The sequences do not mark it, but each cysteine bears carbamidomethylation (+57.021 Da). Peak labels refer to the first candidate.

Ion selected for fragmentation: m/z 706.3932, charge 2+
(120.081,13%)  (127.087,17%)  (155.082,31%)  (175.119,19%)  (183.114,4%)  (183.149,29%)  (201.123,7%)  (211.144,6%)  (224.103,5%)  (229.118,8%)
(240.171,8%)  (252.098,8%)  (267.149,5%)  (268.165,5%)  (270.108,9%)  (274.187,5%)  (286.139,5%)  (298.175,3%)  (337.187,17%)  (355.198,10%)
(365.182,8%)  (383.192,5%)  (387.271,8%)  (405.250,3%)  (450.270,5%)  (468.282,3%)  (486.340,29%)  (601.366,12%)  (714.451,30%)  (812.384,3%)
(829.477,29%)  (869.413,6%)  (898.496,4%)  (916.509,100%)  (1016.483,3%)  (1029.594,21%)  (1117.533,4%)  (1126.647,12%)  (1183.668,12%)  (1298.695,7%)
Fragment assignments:
* 175.119 = y1
* 274.187 = y2
* 387.271 = y3
* 486.340 = y4
* 601.366 = y5
* 714.451 = y6
* 829.477 = y7
* 916.509 = y8
* 1029.594 = y9
* 1126.647 = y10
* 1183.668 = y11
* 1298.695 = y12
* 229.118 = b2
* 286.139 = b3
* 383.192 = b4
* 898.496 = y8-H2O
* 365.182 = b4-H2O
* 201.123 = a2
* 355.198 = a4
* 127.087 = GP-CO internal
* 155.082 = GP internal
* 183.149 = PI-CO internal
* 211.144 = PI internal
* 268.165 = GPI internal
* 270.108 = DGP internal
* 298.175 = PIS internal
Likeliest peptide: LDGPISDLDVLVR [99%]
Calculated mass: 1410.7718 Da
Mass error: +0.0 ppm
Matched intensity: 83%
Bonds covered: 12 of 12

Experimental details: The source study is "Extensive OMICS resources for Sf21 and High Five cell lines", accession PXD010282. Organisms in this study: Spodoptera frugiperda and Trichoplusia ni. Digestion: trypsin. Where isotope peaks gave a fragment's charge, it was converted to its singly charged m/z.